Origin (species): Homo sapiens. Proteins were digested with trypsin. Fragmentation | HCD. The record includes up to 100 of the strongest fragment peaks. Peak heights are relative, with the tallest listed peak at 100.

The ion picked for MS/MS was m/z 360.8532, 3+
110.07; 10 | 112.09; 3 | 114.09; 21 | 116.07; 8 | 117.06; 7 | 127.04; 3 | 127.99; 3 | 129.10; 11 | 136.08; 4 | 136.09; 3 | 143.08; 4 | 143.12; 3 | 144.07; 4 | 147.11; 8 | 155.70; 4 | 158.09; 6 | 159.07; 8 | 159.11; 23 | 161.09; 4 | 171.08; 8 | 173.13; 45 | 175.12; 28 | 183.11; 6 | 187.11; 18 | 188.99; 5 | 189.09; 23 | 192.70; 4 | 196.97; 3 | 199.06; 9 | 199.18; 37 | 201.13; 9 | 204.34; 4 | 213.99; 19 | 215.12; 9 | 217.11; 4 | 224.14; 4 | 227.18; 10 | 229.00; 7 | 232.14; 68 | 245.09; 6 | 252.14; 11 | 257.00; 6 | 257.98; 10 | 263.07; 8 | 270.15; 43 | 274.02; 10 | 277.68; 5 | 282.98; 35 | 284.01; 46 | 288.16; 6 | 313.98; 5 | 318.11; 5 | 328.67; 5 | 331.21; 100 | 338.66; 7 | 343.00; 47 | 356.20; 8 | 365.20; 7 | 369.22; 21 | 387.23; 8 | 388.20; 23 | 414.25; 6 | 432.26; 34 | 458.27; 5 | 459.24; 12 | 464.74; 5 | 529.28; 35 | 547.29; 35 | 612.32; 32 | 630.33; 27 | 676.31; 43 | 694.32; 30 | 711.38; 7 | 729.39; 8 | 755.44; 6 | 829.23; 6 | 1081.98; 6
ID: VSTVM(ox)DTVGR
Confidence: 0.99
Modifications: oxidation on M5
Chemical formula: C43H77N13O17S
Protein match: Complex I assembly factor ACAD9, mitochondrial (ACAD9, Q9H845)
Protein positions: 460-469
Organism: Homo sapiens
Observed mass: 1079.538 Da
Fragment assignments: 112.09: imm R-NH3; 158.09: y1-NH3; 159.11: a2; 161.09: internal-ST-CO; 171.08: internal-ST-H2O; 173.13: internal-TV-CO; 175.12: y1; 183.11: internal-TV-H2O; 187.11: b2; 189.09: internal-ST; 201.13: internal-TV; 215.12: y2-NH3; 232.14: y2; 263.07: internal-M(ox)D; 270.15: b3-H2O; 288.16: b3; 331.21: y3; 338.66: y6-H2O(2+); 369.22: b4-H2O; 387.23: b4; 388.20: y7-H2O(2+); 414.25: y4-H2O; 432.26: y4; 529.28: y5-H2O; 547.29: y5; 630.33: y6-CH4SO; 676.31: y6-H2O; 694.32: y6; 729.39: y7-CH4SO